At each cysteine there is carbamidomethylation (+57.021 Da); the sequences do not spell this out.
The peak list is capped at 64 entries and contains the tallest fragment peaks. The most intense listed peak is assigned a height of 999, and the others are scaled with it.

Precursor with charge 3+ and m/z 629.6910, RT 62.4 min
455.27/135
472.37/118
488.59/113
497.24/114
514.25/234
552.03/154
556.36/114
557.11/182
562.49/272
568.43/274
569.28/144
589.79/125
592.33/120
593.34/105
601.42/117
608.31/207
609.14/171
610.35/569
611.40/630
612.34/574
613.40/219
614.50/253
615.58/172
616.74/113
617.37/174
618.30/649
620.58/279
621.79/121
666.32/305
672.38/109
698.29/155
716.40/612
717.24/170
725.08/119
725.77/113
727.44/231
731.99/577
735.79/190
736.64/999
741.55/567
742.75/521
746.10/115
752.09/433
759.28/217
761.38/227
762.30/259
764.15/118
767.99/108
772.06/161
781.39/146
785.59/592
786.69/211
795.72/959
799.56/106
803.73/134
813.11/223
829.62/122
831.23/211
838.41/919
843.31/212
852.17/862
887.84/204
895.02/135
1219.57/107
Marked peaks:
| m/z | ion |
|---|---|
| 552.03 | y10++ |
| 608.31 | y11++ |
| 666.32 | y12++ |
| 672.38 | b7 |
| 716.40 | y13++ |
| 752.09 | y14++ |
| 772.06 | b15++ |
| 785.59 | b8 |
| 786.69 | b8 isotope |
| 795.72 | y15++ |
| 852.17 | y16++ |
| 887.84 | y17++ |
Best match: IALSATDLKIQSTAEGIR
Confidence: firm
Modifications: none | Chemical formula: C81H143N23O28 | Mass error: +2.1 ppm | Intensity explained: 27% | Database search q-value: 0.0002 | Protein: Myomesin-1 (Myom1, Q62234) | Taxon: Mus musculus

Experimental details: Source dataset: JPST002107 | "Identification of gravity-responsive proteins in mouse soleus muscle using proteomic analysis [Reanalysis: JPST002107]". Organism: Mus musculus. Protease for the digest: trypsin. Precursors were fragmented using CID; instrument: LTQ Orbitrap Elite. Fragment tolerance: 0.5 m/z.